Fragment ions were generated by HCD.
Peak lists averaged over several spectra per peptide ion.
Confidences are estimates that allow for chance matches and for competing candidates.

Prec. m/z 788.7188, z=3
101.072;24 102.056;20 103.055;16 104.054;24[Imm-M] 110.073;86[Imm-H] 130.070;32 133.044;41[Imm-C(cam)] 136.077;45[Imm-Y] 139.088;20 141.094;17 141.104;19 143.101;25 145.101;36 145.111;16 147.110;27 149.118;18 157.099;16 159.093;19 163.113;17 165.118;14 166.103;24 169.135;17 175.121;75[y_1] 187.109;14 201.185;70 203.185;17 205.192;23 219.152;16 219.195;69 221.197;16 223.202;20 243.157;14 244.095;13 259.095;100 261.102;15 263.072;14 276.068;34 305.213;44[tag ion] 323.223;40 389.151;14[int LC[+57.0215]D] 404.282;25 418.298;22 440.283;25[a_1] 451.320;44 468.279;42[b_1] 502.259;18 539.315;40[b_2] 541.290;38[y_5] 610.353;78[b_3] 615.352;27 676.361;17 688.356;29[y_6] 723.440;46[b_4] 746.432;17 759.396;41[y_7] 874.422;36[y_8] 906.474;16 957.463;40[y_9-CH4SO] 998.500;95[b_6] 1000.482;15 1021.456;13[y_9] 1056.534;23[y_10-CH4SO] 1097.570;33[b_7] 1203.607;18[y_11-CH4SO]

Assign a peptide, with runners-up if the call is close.
[+304.2054]-YAALC[+57.0215]DVFVM[+15.9949]DAFGTAHR
Match probability: 0.99

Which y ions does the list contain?
y1, y5, y6, y7, y8 and y9.

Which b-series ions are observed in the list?
b1, b2, b3, b4, b6 and b7.

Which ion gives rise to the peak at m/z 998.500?
m/z 998.500 is identified as b_6, representing the first 6 residues (YAALCD), charge 1+.